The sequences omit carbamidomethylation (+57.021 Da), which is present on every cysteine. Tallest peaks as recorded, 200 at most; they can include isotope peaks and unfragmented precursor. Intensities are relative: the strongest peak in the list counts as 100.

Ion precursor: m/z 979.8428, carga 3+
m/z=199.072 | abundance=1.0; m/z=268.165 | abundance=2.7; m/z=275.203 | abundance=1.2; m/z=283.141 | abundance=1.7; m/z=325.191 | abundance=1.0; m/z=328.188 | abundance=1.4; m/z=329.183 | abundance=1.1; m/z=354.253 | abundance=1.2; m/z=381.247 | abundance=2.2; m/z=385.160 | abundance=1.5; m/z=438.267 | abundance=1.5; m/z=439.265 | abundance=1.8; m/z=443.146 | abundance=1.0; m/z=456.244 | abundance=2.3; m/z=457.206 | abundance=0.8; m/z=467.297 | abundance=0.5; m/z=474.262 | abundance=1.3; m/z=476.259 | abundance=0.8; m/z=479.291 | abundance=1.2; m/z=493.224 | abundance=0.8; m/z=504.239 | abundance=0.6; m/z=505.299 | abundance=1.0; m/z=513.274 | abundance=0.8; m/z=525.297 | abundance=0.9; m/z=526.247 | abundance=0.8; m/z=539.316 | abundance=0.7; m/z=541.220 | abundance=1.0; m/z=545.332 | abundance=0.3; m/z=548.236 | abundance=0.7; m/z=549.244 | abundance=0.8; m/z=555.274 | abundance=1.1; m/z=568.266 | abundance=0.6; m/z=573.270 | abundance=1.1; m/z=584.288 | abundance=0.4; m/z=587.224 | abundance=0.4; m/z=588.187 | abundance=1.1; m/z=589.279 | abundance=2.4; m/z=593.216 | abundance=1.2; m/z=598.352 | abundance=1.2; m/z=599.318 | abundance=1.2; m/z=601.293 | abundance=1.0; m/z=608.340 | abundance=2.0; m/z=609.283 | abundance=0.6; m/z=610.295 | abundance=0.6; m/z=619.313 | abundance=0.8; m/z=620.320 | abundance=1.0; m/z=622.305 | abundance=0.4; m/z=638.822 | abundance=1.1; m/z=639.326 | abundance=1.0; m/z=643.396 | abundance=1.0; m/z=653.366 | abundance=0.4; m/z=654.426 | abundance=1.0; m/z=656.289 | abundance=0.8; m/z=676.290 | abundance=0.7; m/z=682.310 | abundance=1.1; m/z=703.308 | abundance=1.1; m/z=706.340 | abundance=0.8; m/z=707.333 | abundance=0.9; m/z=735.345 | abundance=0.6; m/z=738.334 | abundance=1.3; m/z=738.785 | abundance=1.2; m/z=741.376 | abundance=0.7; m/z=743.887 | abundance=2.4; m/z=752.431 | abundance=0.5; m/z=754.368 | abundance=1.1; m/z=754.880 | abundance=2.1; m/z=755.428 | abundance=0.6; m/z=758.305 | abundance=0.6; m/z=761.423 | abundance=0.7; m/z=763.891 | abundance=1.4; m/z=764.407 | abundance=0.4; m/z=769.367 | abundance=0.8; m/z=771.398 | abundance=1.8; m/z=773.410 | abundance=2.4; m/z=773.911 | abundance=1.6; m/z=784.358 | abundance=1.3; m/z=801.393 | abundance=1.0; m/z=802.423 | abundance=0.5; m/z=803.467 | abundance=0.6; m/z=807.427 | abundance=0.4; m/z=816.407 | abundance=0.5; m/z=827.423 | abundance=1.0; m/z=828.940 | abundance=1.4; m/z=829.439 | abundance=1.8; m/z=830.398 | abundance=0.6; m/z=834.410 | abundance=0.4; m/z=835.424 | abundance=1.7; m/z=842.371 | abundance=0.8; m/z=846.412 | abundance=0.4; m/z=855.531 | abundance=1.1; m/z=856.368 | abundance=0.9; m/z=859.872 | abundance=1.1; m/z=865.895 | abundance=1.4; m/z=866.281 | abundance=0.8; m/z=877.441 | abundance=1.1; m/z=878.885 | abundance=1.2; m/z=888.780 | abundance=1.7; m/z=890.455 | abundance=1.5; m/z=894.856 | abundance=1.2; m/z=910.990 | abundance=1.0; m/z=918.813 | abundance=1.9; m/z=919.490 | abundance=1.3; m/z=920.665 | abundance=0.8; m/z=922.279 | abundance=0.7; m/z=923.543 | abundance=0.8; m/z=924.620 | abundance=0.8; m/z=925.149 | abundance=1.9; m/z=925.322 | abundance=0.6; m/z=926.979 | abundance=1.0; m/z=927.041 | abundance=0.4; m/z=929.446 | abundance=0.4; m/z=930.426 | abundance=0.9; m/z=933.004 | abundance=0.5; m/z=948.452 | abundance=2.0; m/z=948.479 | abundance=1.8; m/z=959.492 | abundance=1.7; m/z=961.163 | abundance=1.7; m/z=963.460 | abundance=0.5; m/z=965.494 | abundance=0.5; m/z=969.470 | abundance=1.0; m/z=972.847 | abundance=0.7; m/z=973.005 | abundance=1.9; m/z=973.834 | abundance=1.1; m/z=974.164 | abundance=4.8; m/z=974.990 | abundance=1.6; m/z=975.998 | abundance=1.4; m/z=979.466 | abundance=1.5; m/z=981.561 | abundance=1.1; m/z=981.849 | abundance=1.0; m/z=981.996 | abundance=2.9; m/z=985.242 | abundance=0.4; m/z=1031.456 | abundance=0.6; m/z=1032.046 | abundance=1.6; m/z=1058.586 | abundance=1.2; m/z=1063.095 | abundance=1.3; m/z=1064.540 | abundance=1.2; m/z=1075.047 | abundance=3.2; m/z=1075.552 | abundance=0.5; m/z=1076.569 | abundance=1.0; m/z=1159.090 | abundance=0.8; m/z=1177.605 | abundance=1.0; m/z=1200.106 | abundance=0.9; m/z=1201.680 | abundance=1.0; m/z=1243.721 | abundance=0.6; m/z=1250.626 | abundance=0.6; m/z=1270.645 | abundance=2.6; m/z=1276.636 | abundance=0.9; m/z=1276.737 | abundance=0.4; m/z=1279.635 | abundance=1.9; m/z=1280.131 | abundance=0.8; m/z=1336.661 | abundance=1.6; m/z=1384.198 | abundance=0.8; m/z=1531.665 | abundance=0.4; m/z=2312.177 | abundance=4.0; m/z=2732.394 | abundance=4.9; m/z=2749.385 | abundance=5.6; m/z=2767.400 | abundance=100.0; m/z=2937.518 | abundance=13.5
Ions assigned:
275.203,y2+ +KK
505.299,y4+ +ET
620.320,y5+ +D
735.345,y6+ +D
834.410,y7+ +V
589.279,y10++ +NTQ
1276.636,y11+ +V
638.822,y11++
743.887,y13++ +PI
828.940,y15++ +LG
974.990,y17++ +EY
1075.047,y19++ +SL
2312.177,y20+ +Y
1200.106,y21++ +S
1250.626,y22++ +T
2767.400,y25+ +PIG
1384.198,y25++
268.165,b3+ +GLP
381.247,b4+ +I
438.267,b5+ +G
539.316,b6+ +T
816.407,y7-H2O+
763.891,y14-NH3++
2749.385,y25-H2O+
608.340,b7-H2O+
771.398,b8-H2O+
973.834,prec-H2O+++
974.164,prec-NH3+++
456.244,int. PIGTS
493.224,int. YSLE
525.297,int. PIVNT
639.326,y11++ iso1
829.439,y15++ iso1
1075.552,y19++ iso1
Ranking: {"GLPIGTSYSLEYLGPIVNTQVDDETKK": "secure, 99%"}
Modified residues: none
Theoretical neutral mass: 2936.5019 Da
Cleavages seen: 17 of 26
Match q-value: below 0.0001
Protein match: Alkaline ceramidase YDC1 (YDC1, Q02896)
Location: 289-315
Organism: Saccharomyces cerevisiae

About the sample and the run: Species of origin: Saccharomyces cerevisiae. Recorded for this sample: strain: BY4741; material: isolated vacuoles; genotype: vps35 deletion; time: stationary phase. Proteins were subjected to digestion with trypsin. The mass spectrometer was timsTOF Pro.